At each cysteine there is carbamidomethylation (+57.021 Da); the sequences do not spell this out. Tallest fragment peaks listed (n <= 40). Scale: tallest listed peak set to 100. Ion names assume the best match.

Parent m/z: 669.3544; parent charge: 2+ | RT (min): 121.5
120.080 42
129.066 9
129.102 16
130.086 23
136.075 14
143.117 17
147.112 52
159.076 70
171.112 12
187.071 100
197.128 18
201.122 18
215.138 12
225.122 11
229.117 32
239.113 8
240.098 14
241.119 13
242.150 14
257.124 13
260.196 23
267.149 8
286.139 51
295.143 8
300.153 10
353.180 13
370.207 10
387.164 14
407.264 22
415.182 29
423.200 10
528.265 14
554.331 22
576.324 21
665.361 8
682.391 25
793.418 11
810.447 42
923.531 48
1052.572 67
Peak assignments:
| m/z | ion |
|---|---|
| 147.112 | y1 |
| 260.196 | y2 |
| 407.264 | y3 |
| 554.331 | y4 |
| 682.391 | y5 |
| 810.447 | y6 |
| 923.531 | y7 |
| 1052.572 | y8 |
| 576.324 | y9^2+ |
| 187.071 | b2 |
| 286.139 | b3 |
| 415.182 | b4 |
| 528.265 | b5 |
| 129.102 | y1-H2O |
| 130.086 | y1-NH3 |
| 665.361 | y5-NH3 |
| 793.418 | y6-NH3 |
| 159.076 | a2 |
| 143.117 | internal-AV-CO |
| 171.112 | internal-AV |
| 201.122 | internal-VE-CO |
| 229.117 | internal-VE |
| 242.150 | internal-LQ |
| 257.124 | internal-QQ |
| 267.149 | internal-FF-CO |
| 295.143 | internal-FF |
| 300.153 | internal-AVE |
| 370.207 | internal-LQQ |
| 423.200 | internal-QFF |
| 120.080 | immonium F |
Peptide matches:
1) DAVELQQFFIK	99%
Modifications: none
Precursor mass error: -6.3 ppm
Share of listed intensity explained: 87%
Bond coverage: 9 of 10
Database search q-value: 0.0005
Precursor neutral mass: 1336.694 Da
Peptide ends: one end was not made by the enzyme

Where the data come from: Sample: Homo sapiens. The proteins had been digested by trypsin. Recorded with HCD fragmentation (instrument: Q Exactive).